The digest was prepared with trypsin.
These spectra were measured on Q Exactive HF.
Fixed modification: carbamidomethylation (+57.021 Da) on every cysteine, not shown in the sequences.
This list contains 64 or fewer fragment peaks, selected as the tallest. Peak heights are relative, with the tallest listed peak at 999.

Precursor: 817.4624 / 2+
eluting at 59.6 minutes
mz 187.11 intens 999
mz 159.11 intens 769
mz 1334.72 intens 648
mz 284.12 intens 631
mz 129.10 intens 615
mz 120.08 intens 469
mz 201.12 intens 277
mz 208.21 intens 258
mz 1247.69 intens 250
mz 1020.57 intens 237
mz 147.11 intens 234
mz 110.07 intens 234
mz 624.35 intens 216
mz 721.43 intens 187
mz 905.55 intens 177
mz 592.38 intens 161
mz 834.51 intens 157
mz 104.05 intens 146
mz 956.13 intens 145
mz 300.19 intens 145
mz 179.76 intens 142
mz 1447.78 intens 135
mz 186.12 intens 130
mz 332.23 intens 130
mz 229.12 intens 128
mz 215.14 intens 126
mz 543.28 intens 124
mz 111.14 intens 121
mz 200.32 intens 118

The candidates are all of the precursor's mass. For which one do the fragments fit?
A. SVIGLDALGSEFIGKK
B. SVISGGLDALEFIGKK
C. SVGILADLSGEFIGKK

Answer: B (SVISGGLDALEFIGKK).

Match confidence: secure, 99%
Fragment ions: immonium F = 120.08, y1-H2O = 129.10, y1 = 147.11, a2 = 159.11, internal GK = 186.12, b2 = 187.11, internal IS = 201.12, internal LD = 229.12, b3 = 300.19, y3 = 332.23, y5 = 592.38, y12++ = 624.35, y6 = 721.43, y7 = 834.51, y8 = 905.55, y9 = 1020.57, y12 = 1247.69, y13 = 1334.72